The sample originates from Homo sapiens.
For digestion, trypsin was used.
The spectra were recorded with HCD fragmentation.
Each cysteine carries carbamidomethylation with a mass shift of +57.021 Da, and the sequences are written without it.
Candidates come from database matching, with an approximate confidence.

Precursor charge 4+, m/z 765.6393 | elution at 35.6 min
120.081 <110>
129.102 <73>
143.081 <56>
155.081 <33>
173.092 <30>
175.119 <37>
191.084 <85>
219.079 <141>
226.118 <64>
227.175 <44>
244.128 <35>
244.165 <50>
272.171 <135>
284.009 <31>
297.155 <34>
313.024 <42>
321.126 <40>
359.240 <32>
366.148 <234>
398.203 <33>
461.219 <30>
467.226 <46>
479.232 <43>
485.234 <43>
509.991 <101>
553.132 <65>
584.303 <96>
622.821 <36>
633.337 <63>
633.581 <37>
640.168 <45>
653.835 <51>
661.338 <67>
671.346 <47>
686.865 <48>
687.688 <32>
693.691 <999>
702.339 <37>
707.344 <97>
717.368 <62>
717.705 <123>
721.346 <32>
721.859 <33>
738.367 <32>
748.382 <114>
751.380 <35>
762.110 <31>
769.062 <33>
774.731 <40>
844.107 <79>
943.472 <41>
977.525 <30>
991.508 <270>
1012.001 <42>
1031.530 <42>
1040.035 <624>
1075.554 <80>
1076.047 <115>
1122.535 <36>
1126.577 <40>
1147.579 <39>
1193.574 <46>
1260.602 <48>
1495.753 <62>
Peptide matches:
1. SMFLSTAATAPPSSSKPGPPPQSKPNSSFR	90%
Mods: none
Calculated monoisotopic mass: 3058.5182 Da
Intensity explained: 70%
Bond coverage: 13 of 29
Protein: Serine/threonine-protein kinase PAK 6 (PAK6, Q9NQU5)
Measured neutral mass: 3058.528 Da
Stretches of unproven order: S1-M2, S5-A7, A8-T9, P12-K16, P17-G18, P21-K24, P25-F29
Fragment ions: 120.08 Imm-F | 143.08 internal-AA | 155.08 internal-PG | 173.09 internal-TA | 175.12 y1 | 191.08 a2 | 219.08 b2 | 226.12 internal-PQ | 244.13 internal-TAA | 366.15 b3 | 461.22 b4-H2O | 479.23 b4 | 584.30 internal-PPSSSK | 622.82 y11(2+) | 661.34 y19(3+) | 671.35 y12(2+) | 693.69 y20(3+) | 707.34 y6 | 717.37 y21(3+) | 717.71 y21(3+) isotope | 748.38 y14(2+) | 774.73 y23(3+) | 991.51 y19(2+) | 1031.53 y20-NH3(2+) | 1040.04 y20(2+) | 1075.55 y21(2+) | 1076.05 y21(2+) isotope | 1147.58 y10 | 1495.75 y14